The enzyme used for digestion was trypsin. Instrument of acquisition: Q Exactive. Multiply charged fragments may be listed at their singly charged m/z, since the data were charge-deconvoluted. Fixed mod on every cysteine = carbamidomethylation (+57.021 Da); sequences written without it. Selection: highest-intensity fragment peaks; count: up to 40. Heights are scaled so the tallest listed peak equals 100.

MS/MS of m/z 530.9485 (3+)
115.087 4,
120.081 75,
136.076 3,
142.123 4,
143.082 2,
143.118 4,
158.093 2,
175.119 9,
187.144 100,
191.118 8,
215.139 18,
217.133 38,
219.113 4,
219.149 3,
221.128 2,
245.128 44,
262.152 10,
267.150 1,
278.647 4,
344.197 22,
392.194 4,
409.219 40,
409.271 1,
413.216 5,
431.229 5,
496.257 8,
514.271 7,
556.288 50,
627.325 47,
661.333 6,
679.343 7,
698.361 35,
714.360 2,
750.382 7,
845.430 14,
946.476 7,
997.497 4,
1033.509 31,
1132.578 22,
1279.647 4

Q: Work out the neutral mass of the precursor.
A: M = (m/z − 1.00728) × 3 = 1589.824 Da.

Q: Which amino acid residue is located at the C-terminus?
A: Arginine, written R.

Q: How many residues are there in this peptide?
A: Number of residues: 14.

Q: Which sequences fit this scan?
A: TIPFVSTFAAFFSR 99%

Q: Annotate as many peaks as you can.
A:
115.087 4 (AA-CO internal),
120.081 75 (imm(F)),
136.076 3 (?),
142.123 4 (?),
143.082 2 (AA internal),
143.118 4 (?),
158.093 2 (y1-NH3),
175.119 9 (y1),
187.144 100 (a2),
191.118 8 (FA-CO internal),
215.139 18 (b2),
217.133 38 (PF-CO internal),
219.113 4 (FA internal),
219.149 3 (?),
221.128 2 (?),
245.128 44 (PF internal),
262.152 10 (y2),
267.150 1 (?),
278.647 4 (y4++),
344.197 22 (PFV internal),
392.194 4 (y3-NH3),
409.219 40 (y3),
409.271 1 (?),
413.216 5 (?),
431.229 5 (PFVS internal),
496.257 8 (?),
514.271 7 (?),
556.288 50 (y4),
627.325 47 (y5),
661.333 6 (?),
679.343 7 (PFVSTF internal),
698.361 35 (y6),
714.360 2 (?),
750.382 7 (?),
845.430 14 (y7),
946.476 7 (y8),
997.497 4 (?),
1033.509 31 (y9),
1132.578 22 (y10),
1279.647 4 (y11)

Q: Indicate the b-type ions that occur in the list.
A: b2.